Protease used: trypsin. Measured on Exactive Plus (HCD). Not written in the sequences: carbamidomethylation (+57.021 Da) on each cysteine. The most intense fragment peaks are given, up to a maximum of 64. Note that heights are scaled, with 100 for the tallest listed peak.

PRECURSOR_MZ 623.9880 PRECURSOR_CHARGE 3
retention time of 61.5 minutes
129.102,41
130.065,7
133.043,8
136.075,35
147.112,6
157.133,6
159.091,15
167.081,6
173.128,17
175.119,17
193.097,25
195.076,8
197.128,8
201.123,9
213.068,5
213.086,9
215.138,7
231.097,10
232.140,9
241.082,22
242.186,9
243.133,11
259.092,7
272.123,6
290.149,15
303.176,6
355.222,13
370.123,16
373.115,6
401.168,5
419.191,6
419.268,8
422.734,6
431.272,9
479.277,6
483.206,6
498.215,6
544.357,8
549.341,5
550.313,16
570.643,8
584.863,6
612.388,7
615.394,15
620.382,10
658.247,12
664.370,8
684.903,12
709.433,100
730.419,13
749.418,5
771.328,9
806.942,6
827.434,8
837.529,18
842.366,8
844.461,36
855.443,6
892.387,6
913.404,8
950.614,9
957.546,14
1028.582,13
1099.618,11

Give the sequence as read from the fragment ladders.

Precursor record: m/z 623.9880 | charge 3+ | neutral mass 1868.942 Da.

y series, read from the C-terminus, beginning at water plus a proton (19.018):
y1 175.119: +156.101 = R
y2 303.176: +128.057 = Q
y3 431.272: +128.096 = K
y4 544.357: +113.085 = L/I
y5 615.394: +71.037 = A
y6 730.419: +115.025 = D
y7 844.461: +114.042 = N
y8 957.546: +113.085 = L/I
y9 1028.582: +71.036 = A
y10 1099.618: +71.036 = A
How far from the last y ion to MH+? 770.33 = residues not identified by this step

b-ion series, N-terminus onward, starting at 1.007 (a proton):
b? 373.115: +372.108 = residues not identified by this step
b? 658.247: +285.132 = possibly E + R, or V + W (order not shown)
b? 771.328: +113.081 = L/I
b? 842.366: +71.038 = A
b? 913.404: +71.038 = A

Reading, N- to C-terminus: [372.108 Da][285.132 Da]LAALNDALKQR (unresolved stretches are given as masses). Mass does not tell L from I, so L stands for either.

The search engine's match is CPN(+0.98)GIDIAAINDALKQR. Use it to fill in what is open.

372.108 Da is C(+57.02)PN(+0.98), whose residues add up to 372.110.
285.132 Da is GID, whose residues add up to 285.132.
Total: 1868.941 Da calculated, 1868.942 Da from the precursor.

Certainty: 98%
Fragment ions: 175.119 [y1], 303.176 [y2], 431.272 [y3], 544.357 [y4], 615.394 [y5], 730.419 [y6], 844.461 [y7], 422.734 [y7²⁺], 957.546 [y8], 479.277 [y8²⁺], 1028.582 [y9], 1099.618 [y10], 550.313 [y10²⁺], 664.370 [y12²⁺], 749.418 [y14²⁺], 806.942 [y15²⁺], 570.643 [y16³⁺], 373.115 [b3], 658.247 [b6], 771.328 [b7], 842.366 [b8], 913.404 [b9], 827.434 [y7-NH3], 133.043 [a1], 401.168 [internal N(+0.98)GID], 498.215 [internal PN(+0.98)GID]